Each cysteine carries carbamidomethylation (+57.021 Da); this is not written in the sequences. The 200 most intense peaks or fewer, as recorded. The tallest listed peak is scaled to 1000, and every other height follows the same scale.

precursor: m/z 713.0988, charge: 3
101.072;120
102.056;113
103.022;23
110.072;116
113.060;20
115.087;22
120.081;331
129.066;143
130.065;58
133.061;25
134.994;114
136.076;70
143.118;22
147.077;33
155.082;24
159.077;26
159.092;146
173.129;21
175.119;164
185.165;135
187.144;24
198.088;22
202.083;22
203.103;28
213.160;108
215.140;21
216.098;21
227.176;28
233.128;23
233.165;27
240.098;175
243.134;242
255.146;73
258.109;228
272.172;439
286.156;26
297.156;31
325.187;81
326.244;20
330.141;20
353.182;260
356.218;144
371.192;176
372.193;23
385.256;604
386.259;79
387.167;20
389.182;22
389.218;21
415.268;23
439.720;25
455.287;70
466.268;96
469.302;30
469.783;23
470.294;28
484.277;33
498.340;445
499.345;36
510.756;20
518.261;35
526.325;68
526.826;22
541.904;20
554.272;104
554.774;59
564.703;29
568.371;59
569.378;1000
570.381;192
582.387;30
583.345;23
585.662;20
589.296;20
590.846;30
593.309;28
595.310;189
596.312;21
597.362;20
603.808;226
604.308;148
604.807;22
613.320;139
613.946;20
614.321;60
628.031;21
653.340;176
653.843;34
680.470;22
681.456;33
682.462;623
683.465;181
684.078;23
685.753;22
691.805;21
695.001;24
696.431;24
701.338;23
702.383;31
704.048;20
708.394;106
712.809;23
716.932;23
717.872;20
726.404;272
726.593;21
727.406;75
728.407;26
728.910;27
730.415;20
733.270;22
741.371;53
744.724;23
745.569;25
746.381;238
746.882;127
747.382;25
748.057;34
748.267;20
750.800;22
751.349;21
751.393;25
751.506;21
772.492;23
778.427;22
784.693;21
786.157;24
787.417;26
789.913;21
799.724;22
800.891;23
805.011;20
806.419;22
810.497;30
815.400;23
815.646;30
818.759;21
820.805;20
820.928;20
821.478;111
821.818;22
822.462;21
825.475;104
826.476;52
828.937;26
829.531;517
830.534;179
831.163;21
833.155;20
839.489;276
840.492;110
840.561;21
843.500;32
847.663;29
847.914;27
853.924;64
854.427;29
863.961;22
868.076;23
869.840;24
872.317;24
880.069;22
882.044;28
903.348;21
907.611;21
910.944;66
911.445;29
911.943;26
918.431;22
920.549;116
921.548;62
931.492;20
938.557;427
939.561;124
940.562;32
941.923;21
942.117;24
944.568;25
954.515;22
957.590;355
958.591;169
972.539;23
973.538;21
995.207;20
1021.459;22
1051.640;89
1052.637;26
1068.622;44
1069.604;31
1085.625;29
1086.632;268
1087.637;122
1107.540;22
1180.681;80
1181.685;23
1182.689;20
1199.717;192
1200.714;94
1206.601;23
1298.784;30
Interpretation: EQILELLVLEQFLAILPR
Reliability: 0.90
Elemental formula: C101H169N23O27
Precursor mass error: +8.8 ppm
Matched intensity: 68%
Bonds covered: 16 of 17
Protein match: Zinc finger protein 496 (ZNF496, Q96IT1)
Stretches of unproven order: E1-Q2
Annotation: 101.072 Q immonium, 102.056 a1, 120.081 F immonium, 175.119 y1, 185.165 internal LV-CO, 213.160 internal LV, 215.140 internal LE-CO, 227.176 internal IL, 240.098 b2-H2O, 243.134 internal LE, 255.146 y2-NH3, 258.109 b2, 272.172 y2, 326.244 internal LLV, 353.182 b3-H2O, 356.218 internal ILE, 371.192 b3, 372.193 b3 iso1, 385.256 y3, 386.259 y3 iso1, 389.218 internal QFL, 415.268 y7^2+, 455.287 internal ELLV, 466.268 b4-H2O, 469.302 internal ILEL, 484.277 b4, 498.340 y4, 499.345 y4 iso1, 518.261 internal LEQF, 569.378 y5, 570.381 y5 iso1, 595.310 b5-H2O, 596.312 b5-H2O iso1, 613.320 b5, 614.321 b5 iso1, 682.462 y6, 683.465 y6 iso1, 708.394 b6-H2O, 726.404 b6, 727.406 b6 iso1, 728.407 b6 iso2, 821.478 b7-H2O, 822.462 b7-NH3, 829.531 y7, 830.534 y7 iso1, 839.489 b7, 840.492 b7 iso1, 920.549 b8-H2O, 921.548 b8-H2O iso1, 938.557 b8, 939.561 b8 iso1, 940.562 b8 iso2, 957.590 y8, 958.591 y8 iso1, 1051.640 b9, 1052.637 b9 iso1, 1068.622 y9-H2O, 1069.604 y9-NH3, 1086.632 y9, 1087.637 y9 iso1, 1180.681 b10, 1181.685 b10 iso1, 1182.689 b10 iso2, 1199.717 y10, 1200.714 y10 iso1, 1298.784 y11

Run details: Derived from Homo sapiens. Sample conditions: strain: U2OS; material: cells; method: Q Exactive HF; fraction: F6. The protease used was trypsin. The peptide ions were fragmented by HCD.